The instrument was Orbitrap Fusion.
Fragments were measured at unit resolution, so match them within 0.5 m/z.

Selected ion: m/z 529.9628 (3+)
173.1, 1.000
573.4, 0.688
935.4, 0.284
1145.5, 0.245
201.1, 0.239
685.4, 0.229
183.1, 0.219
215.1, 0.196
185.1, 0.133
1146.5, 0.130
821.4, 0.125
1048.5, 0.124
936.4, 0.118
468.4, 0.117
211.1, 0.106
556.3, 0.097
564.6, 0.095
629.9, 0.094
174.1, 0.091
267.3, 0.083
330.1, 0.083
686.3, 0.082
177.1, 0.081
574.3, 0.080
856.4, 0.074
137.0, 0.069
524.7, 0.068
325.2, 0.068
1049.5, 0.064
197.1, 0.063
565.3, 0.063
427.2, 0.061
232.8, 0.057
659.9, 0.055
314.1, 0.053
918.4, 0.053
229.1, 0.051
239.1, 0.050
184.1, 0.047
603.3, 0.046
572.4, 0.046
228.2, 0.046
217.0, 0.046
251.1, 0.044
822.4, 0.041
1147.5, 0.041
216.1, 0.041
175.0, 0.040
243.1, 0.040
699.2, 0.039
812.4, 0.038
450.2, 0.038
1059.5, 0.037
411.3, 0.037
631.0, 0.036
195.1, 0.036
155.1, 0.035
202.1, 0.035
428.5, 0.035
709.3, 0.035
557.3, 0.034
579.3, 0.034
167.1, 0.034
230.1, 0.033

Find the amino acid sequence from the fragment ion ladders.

The precursor ion (m/z 529.9628, charge 3+) has a neutral mass of 1586.867 Da.

y ladder as read from the C-terminus, with water plus a proton (19.018) as the base:
y(n) 185.1: +166.1 = a gap (residues unknown)
y(n) 314.1: +129.0 = E
y(n) 427.2: +113.1 = L/I
y(n) 556.3: +129.1 = E
y(n) 685.4: +129.1 = E
y(n) 821.4: +136.0 = a gap (residues unknown)
y(n) 935.4: +114.0 = N
y(n) 1048.5: +113.1 = L/I
y(n) 1145.5: +97.0 = P
MH+ minus the last y ion: 442.4 = a gap (residues unknown)

Starting from a proton (1.007), the b series reads from the N-terminus:
b2 201.1: +200.1 = a gap (could be A + E, or L/I + S, or T + V, in either order)
b3 330.1: +129.0 = E

Joining the ladders at b 330.1 and y 1145.5: 113.3 = L/I

Combined: [gap 200.1]ELPLN[gap 136.0]EELE[gap 166.1]. These steps give only the mass of each gap. I and L are not distinguished.

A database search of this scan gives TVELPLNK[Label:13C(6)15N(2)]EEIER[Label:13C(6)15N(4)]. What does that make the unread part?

200.1 = TV (calculated 200.116)
136.0 = K[Label:13C(6)15N(2)] (calculated 136.109)
166.1 = R[Label:13C(6)15N(4)] (calculated 166.109)
The whole peptide comes to 1586.863 Da, against 1586.867 measured.

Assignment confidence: very high
Matched peaks:
167.1  y1-18
173.1  a2
183.1  b2-18
185.1  y1
201.1  b2
314.1  y2
330.1  b3
411.3  y6(2+)
427.2  y3
468.4  y7(2+)
524.7  y8(2+)
556.3  y4
557.3  y4 isotope
573.4  y9(2+)
629.9  y10(2+)
685.4  y5
686.3  y5 isotope
821.4  y6
822.4  y6 isotope
918.4  y7-17
935.4  y7
936.4  y7 isotope
1048.5  y8
1049.5  y8 isotope
1145.5  y9
1146.5  y9 isotope